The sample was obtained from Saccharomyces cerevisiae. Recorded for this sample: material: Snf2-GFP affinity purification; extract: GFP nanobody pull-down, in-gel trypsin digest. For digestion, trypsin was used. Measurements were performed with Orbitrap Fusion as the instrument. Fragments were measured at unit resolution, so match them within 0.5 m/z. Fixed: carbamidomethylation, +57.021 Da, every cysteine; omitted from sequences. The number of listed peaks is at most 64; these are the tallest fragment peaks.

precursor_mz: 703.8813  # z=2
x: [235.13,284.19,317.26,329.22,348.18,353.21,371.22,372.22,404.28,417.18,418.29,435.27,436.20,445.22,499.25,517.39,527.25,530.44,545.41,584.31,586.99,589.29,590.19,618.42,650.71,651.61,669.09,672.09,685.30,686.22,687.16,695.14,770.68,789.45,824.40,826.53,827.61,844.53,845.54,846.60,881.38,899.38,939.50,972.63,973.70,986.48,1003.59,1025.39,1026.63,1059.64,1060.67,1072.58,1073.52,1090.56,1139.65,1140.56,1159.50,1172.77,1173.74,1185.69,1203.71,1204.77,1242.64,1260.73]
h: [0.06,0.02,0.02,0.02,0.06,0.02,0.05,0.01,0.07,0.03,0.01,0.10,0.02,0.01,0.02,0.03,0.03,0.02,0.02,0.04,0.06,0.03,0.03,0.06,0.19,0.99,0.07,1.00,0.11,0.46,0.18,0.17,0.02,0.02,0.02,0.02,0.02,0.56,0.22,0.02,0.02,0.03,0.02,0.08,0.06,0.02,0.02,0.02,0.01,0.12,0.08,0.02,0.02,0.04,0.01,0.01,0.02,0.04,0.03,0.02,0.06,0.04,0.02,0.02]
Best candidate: SM[Oxidation]LSKPETLSIGK, 99%
Mods: oxidation on M2 | Theoretical neutral mass: 1405.7487 Da | Explained intensity: 55% | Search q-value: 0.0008 | Species: Saccharomyces cerevisiae | Order not shown by the fragments: S1-M2, P6-E7
Fragment assignments: 651.61 y12-H2O²⁺; 844.53 y8; 845.54 y8 M+1; 695.14 precursor-H2O²⁺; 1059.64 y10; 435.27 b4; 972.63 y9; 1060.67 y10 M+1; 404.28 y4; 1203.71 b11; 586.99 y11²⁺; 618.42 y6; 348.18 b3; 973.70 y9 M+1; 235.13 b2; 1172.77 y11; 1204.77 b11 M+1; 1090.56 b10; 1173.74 y11 M+1; 417.18 b4-H2O; 517.39 y5; 1003.59 b9; 545.41 b5-H2O; 1072.58 b10-H2O; 826.53 y8-H2O; 317.26 y3; 986.48 b9-NH3; 530.44 y10²⁺; 789.45 b7; 1260.73 b12; 436.20 b4 M+1; 1185.69 b11-H2O